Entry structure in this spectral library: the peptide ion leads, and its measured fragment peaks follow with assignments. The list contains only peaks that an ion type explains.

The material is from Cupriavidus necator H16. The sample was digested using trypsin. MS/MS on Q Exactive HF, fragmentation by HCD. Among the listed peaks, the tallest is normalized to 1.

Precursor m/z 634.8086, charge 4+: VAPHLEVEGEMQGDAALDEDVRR
<peaks>
[175.119, 0.089] y1
[187.071, 0.098] int EG
[201.123, 0.023] int EV-CO
[207.124, 0.019] int PH-CO
[215.648, 0.054] y3(2+)
[223.155, 0.035] int HL-CO
[229.118, 0.020] int EV
[235.119, 0.128] int PH
[244.093, 0.022] int GDA
[251.150, 0.058] int HL
[260.106, 0.076] int MQ
[298.103, 0.031] int EGE-H2O
[315.129, 0.027] int GDAA
[316.115, 0.021] int EGE
[337.682, 0.113] y5(2+)
[348.202, 0.029] int PHL
[395.194, 0.022] y6(2+)
[405.224, 0.046] b4
[430.288, 0.087] y3
[438.235, 0.024] b8(2+)
[451.738, 0.067] y7(2+)
[466.746, 0.023] b9(2+)
[477.245, 0.092] int PHLE
[487.258, 0.077] y8(2+)
[490.315, 0.020] a5
[492.568, 0.025] y13(3+)
[518.309, 0.068] b5
[522.775, 0.396] y9(2+)
[531.266, 0.046] b10(2+)
[545.314, 0.022] y4
[576.314, 0.081] int PHLEV
[580.288, 0.114] y10(2+)
[608.799, 1.000] y11(2+)
[619.356, 0.023] a6
[647.351, 0.202] b6
[663.823, 0.093] y12-H2O(2+)
[664.316, 0.437] y12-NH3(2+)
[672.829, 0.481] y12(2+)
[674.360, 0.074] y5
[705.356, 0.098] int PHLEVE
[718.424, 0.024] a7
[738.349, 0.402] y13(2+)
[746.420, 0.178] b7
[757.021, 0.030] y20(3+)
[757.356, 0.055] y20(3+) iso1
[772.359, 0.049] y6-NH3
[789.382, 0.074] y6
[793.863, 0.027] y14-H2O(2+)
[802.870, 0.058] y14(2+)
[822.376, 0.025] y15-H2O(2+)
[822.868, 0.030] y15-NH3(2+)
[831.380, 0.237] y15(2+)
[875.462, 0.131] b8
[885.442, 0.035] y7-NH3
[886.898, 0.035] y16-H2O(2+)
[887.392, 0.042] y16-NH3(2+)
[895.903, 0.071] y16(2+)
[932.484, 0.157] b9
[945.436, 0.029] y17(2+)
[1009.957, 0.038] y18(2+)
[1033.531, 0.043] a10
[1043.512, 0.033] b10-H2O
[1061.526, 0.400] b10
[1066.499, 0.057] y19(2+)
[1192.567, 0.047] b11
</peaks>
How sure: confident, 99%

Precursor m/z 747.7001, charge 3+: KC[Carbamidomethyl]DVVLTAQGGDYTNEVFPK
<peaks>
[173.092, 0.173] int TA
[186.087, 0.066] int QG
[197.129, 0.114] int LT-H2O
[200.103, 0.211] int AQ
[213.160, 0.039] int VL
[215.139, 0.063] int LT
[216.098, 0.068] int TN
[226.155, 0.100] y2-H2O
[230.077, 0.057] int GGD
[244.093, 0.057] int NE
[244.166, 0.951] y2
[257.125, 0.038] int AQG
[276.065, 0.040] int C[Carbamidomethyl]D
[289.133, 0.037] b2
[301.151, 0.116] int TAQ
[314.171, 0.034] int DVV
[343.161, 0.068] int NEV
[345.140, 0.061] int TNE
[358.135, 0.070] int QGGD
[373.223, 0.034] y3-H2O
[375.133, 0.128] int C[Carbamidomethyl]DV
[391.234, 0.684] y3
[399.712, 0.387] b7-H2O(2+)
[404.160, 0.066] b3
[408.718, 0.164] b7(2+)
[414.234, 0.036] int LTAQ
[435.231, 0.182] b8-H2O(2+)
[444.209, 0.062] int TNEV
[474.201, 0.092] int C[Carbamidomethyl]DVV
[485.217, 0.039] b4-H2O
[490.303, 0.147] y4
[499.257, 0.076] y8(2+)
[503.228, 0.230] b4
[508.203, 0.042] int YTNE
[536.776, 0.115] b10(2+)
[574.303, 0.075] a5
[602.296, 0.773] b5
[619.346, 0.100] y5
[668.812, 0.157] y12-H2O(2+)
[687.385, 0.078] a6
[695.818, 0.037] b13-NH3(2+)
[715.380, 0.733] b6
[733.388, 0.279] y6
[798.418, 0.418] b7-H2O
[816.428, 0.461] b7
[834.436, 0.511] y7
[859.468, 0.041] a8
[869.456, 0.125] b8-H2O
[876.400, 0.034] b16(2+)
[876.898, 0.051] b16(2+) iso1
[887.465, 0.352] b8
[997.500, 0.374] y8
[1015.525, 0.138] b9
[1072.551, 0.055] b10
[1112.528, 0.188] y9
[1169.548, 0.358] y10
[1208.558, 0.051] y11-H2O
[1209.550, 0.076] y11-NH3
[1226.569, 1.000] y11
[1244.598, 0.105] b12
[1336.612, 0.033] y12-H2O
[1337.604, 0.231] y12-NH3
[1354.627, 0.117] y12
[1425.669, 0.066] y13
</peaks>
How sure: confident, 99%

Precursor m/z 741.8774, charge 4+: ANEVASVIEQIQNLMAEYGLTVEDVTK
<peaks>
[221.092, 0.042] int YG
[226.082, 0.044] int NE-H2O
[228.134, 0.039] int NL
[240.097, 0.104] int EQ-H2O
[242.150, 0.060] int QI
[243.109, 0.088] int QN
[243.134, 0.084] int IE
[244.093, 0.056] int NE
[248.160, 0.180] y2
[258.108, 0.086] int EQ
[297.119, 0.040] b3-H2O
[298.104, 0.093] b3-NH3
[315.130, 0.406] b3
[332.127, 0.112] int MAE
[343.161, 0.079] int NEV
[344.145, 0.081] int VED
[347.228, 0.090] y3
[356.193, 0.174] int IQN
[359.175, 0.047] int NLM
[371.192, 0.097] int IEQ
[397.171, 0.135] b4-NH3
[414.198, 0.244] b4
[457.239, 0.060] a5
[462.256, 0.180] y4
[467.226, 0.091] b5-H2O
[468.208, 0.057] b5-NH3
[472.258, 0.040] y9-H2O(2+)
[485.235, 0.157] b5
[553.788, 0.039] y10-H2O(2+)
[554.255, 0.057] b6-H2O
[562.794, 0.044] y10(2+)
[572.266, 0.092] b6
[573.282, 0.047] y5-H2O
[591.298, 0.442] y5
[653.325, 0.206] b7-H2O
[671.337, 0.174] b7
[690.367, 0.537] y6
[766.412, 0.072] b8-H2O
[767.400, 0.079] b8-NH3
[784.422, 0.108] b8
[791.414, 1.000] y7
[896.944, 0.058] y16-H2O(2+)
[904.498, 0.229] y8
[913.466, 0.074] b9
[943.511, 0.096] y9-H2O
[961.520, 0.710] y9
[1041.527, 0.124] b10
[1106.575, 0.062] y10-H2O
[1124.584, 0.349] y10
[1154.609, 0.052] b11
[1235.614, 0.061] y11-H2O
[1253.626, 0.179] y11
[1306.656, 0.050] y12-H2O
[1324.664, 0.229] y12
[1455.705, 0.144] y13
[1509.787, 0.039] b14
</peaks>
How sure: confident, 99%